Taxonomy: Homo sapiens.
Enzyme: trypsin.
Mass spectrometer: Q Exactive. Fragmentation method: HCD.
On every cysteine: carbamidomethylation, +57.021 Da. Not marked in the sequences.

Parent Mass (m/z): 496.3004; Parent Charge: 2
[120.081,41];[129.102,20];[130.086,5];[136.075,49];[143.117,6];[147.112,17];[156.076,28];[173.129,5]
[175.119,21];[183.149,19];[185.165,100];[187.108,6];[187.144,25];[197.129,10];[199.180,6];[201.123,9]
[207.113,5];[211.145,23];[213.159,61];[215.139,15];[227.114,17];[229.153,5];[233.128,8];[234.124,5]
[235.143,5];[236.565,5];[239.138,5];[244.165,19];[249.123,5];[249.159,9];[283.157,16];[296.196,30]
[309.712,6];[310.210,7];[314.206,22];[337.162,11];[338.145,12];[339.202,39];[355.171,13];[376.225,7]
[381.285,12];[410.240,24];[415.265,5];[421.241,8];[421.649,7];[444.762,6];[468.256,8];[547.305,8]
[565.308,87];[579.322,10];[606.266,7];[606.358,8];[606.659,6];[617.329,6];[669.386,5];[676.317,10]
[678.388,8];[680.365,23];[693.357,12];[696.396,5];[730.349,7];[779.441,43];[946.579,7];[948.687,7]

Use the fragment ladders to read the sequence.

The precursor is at m/z 496.3004, its charge is 2+, and its neutral mass is 990.586 Da.

y series (read from the C-terminus; start 19.018, water plus a proton):
y1 156.076: +137.058 = H
y2 227.114: +71.038 = A
y3 355.171: +128.057 = Q
y4 468.256: +113.085 = L/I
y5 565.308: +97.052 = P
y6 678.388: +113.080 = L/I
y7 779.441: +101.053 = T
How far from the last y ion to MH+? 212.15 = a gap that may be L/I + V (this step gives no order)

The b series goes from the N-terminus, and its starting value is a proton (1.007):
b2 213.159: +212.152 = a gap that may be L/I + V (this step gives no order)
b3 314.206: +101.047 = T

Result: [gap 212.152]TLPLQAH, incomplete where a mass is shown. I and L are not distinguished.

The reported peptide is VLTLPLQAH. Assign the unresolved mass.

VL weighs 212.152, for the gap of 212.152.
The peptide's calculated mass is 990.586 Da.

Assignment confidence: 99%
Annotated peaks: 156.076 y1, 227.114 y2, 355.171 y3, 468.256 y4, 565.308 y5, 283.157 y5^2, 678.388 y6, 779.441 y7, 213.159 b2, 314.206 b3, 337.162 y3-H2O, 338.145 y3-NH3, 296.196 b3-H2O, 185.165 a2, 183.149 internal LP-CO, 187.144 internal LT-CO, 197.129 internal LT-H2O, 211.145 internal LP, 215.139 internal LT, 339.202 internal PLQ, 410.240 internal PLQA